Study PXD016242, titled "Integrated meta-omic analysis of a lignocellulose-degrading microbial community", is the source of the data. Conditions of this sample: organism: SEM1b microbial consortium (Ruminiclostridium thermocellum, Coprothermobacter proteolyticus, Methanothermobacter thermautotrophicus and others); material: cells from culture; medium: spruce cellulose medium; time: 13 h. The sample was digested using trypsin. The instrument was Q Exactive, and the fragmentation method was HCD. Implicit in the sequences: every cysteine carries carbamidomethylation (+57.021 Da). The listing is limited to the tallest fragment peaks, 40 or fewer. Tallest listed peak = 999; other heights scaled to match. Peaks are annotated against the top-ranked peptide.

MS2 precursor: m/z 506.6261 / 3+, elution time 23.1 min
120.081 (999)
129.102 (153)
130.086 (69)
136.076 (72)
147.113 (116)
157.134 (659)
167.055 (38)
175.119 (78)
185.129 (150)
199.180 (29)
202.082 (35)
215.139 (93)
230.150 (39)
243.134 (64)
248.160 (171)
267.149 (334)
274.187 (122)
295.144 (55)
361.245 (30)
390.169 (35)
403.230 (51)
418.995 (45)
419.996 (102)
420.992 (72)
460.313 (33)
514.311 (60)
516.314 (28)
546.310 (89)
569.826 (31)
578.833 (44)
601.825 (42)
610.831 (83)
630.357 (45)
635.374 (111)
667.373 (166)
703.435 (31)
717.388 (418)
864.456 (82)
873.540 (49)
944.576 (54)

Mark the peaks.
147.113: y1; 248.160: y2; 361.245: y3; 460.313: y4; 703.435: y6; 873.540: y8; 944.576: y9; 546.310: y10++; 610.831: y11++; 667.373: y12++; 185.129: b2; 129.102: y1-H2O; 130.086: y1-NH3; 230.150: y2-H2O; 514.311: y10-CH4SO++; 578.833: y11-CH4SO++; 601.825: y11-H2O++; 635.374: y12-CH4SO++; 157.134: a2; 390.169: internal-LEM(+15.99)

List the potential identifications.
AILEM(+15.99)AGIKDVITK, probability 0.99